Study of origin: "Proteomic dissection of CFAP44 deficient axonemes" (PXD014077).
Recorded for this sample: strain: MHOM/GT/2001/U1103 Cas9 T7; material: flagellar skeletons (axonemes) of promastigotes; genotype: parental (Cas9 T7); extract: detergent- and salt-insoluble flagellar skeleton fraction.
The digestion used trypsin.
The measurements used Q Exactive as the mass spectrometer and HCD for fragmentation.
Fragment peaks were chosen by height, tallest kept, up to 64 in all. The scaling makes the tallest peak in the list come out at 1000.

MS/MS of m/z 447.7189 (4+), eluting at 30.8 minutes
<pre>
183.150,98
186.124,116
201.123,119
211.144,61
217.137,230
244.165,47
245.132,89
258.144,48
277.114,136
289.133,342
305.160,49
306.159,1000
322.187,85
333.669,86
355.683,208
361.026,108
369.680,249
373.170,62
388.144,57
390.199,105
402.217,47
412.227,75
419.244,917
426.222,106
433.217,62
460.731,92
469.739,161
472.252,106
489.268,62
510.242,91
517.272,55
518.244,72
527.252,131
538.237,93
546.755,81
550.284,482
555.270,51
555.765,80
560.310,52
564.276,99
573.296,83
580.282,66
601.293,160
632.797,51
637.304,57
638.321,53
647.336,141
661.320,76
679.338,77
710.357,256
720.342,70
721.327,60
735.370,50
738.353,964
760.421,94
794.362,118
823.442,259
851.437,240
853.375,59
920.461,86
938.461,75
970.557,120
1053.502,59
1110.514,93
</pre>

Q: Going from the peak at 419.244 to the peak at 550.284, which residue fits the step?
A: Here the gap is 131.040, a match for methionine (M) with its residue mass of 131.040.

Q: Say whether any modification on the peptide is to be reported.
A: Affirmative: deamidation on N9.

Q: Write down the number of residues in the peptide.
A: 15 residues in total.

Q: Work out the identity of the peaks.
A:
b2 201.123
internal-MI-CO 217.137
internal-MI 245.132
y2-NH3 289.133
y2 306.159
b6²⁺ 369.680
internal-ISN(+0.98)G 373.170
internal-SN(+0.98)GQ 388.144
y3-NH3 402.217
y3 419.244
b7²⁺ 426.222
b8-H2O²⁺ 460.731
b8²⁺ 469.739
b4 472.252
b9-H2O²⁺ 518.244
b9²⁺ 527.252
internal-DREH 538.237
b10-H2O²⁺ 546.755
y4 550.284
b10²⁺ 555.765
a5 573.296
b5 601.293
y5-NH3 661.320
a6 710.357
b6-H2O 720.342
b6-NH3 721.327
y6 735.370
b6 738.353
a7 823.442
b7 851.437
b8-H2O 920.461
b8 938.461
b9 1053.502
b10 1110.514

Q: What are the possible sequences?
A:
#1 TVDREHISN(+0.98)GQMIMR	almost certain

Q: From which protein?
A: Uncharacterized protein (LMXM_27_1220, E9AZ25), residues 386 to 400.

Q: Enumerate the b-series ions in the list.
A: b2, b4, b5, b6, b7, b8, b9 and b10.